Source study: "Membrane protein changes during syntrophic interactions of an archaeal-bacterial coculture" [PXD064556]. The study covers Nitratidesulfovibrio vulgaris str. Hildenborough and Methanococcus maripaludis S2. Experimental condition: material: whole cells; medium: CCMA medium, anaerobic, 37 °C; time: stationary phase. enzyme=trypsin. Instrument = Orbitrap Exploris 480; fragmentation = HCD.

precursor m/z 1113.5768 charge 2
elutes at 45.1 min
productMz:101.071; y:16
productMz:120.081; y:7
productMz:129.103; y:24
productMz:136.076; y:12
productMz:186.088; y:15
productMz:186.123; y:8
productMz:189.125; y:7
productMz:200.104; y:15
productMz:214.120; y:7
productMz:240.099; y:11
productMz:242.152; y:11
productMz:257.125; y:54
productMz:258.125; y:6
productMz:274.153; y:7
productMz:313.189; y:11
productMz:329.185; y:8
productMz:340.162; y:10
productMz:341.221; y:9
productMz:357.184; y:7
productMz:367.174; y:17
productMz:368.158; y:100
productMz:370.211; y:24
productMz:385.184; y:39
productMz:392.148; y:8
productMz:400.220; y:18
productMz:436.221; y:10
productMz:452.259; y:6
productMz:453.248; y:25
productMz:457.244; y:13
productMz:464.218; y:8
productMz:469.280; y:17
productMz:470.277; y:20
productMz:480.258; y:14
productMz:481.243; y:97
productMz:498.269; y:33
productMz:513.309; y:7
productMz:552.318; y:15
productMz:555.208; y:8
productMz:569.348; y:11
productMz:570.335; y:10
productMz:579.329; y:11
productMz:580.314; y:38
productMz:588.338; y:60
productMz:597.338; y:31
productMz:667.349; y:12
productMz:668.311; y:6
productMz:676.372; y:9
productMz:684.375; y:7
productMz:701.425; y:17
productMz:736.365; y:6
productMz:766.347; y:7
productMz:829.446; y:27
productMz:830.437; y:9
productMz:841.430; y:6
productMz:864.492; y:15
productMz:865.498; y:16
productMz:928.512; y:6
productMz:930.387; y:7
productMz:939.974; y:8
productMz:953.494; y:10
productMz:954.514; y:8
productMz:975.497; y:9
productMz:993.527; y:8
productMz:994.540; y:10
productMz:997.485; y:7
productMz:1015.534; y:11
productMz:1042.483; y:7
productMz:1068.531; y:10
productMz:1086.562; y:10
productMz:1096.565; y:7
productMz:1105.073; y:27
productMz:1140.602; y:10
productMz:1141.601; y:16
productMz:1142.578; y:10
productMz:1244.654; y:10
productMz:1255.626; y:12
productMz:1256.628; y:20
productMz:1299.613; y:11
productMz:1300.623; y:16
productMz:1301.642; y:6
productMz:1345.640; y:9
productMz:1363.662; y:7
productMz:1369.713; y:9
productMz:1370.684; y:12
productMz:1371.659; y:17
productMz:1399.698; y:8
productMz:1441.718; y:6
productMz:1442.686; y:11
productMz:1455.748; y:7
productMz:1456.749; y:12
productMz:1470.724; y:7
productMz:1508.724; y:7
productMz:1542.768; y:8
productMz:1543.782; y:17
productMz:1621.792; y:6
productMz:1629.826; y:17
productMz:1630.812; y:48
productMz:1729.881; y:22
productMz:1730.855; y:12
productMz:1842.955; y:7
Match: QGAQLVSSSIDFEYIKEAAGL (99%)
Monoisotopic mass: 2225.1216 Da
Error: +7.8 ppm
Share of listed intensity explained: 61%
Bond coverage: 14 of 20
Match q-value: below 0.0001
Protein match: Cobyrinic acid a,c-diamide synthase family protein (DVU_1438, Q72C46)
Taxon: Nitratidesulfovibrio vulgaris
Neutral mass: 2225.139 Da
Peak identities: {"101.07": "a1", "120.08": "F immonium", "136.08": "Y immonium", "186.09": "b2", "189.13": "y2", "200.10": "int(AQ)", "240.10": "b3-NH3", "242.15": "y3-H2O", "257.13": "b3", "313.19": "y4-H2O", "329.19": "int(KEA)", "341.22": "int(QLV)", "367.17": "b4-H2O", "368.16": "b4-NH3", "370.21": "int(GAQL)", "385.18": "b4", "392.15": "int(DFE)", "400.22": "int(KEAA)", "470.28": "a5", "480.26": "b5-H2O", "481.24": "b5-NH3", "498.27": "b5", "555.21": "int(DFEY)", "569.35": "a6", "570.34": "y6-H2O", "579.33": "b6-H2O", "580.31": "b6-NH3", "588.34": "y6", "597.34": "b6", "667.35": "b7-NH3", "684.38": "b7", "701.43": "y7", "864.49": "y8", "865.50": "y8 M+1", "939.97": "b17-NH3 2+", "953.49": "b10-H2O", "975.50": "b18-NH3 2+", "993.53": "y9", "1068.53": "b11-H2O", "1086.56": "b11", "1105.07": "precursor-NH3 2+", "1140.60": "y10", "1255.63": "y11", "1345.64": "b13-NH3", "1455.75": "y13", "1542.77": "y14", "1621.79": "b15-NH3", "1629.83": "y15"}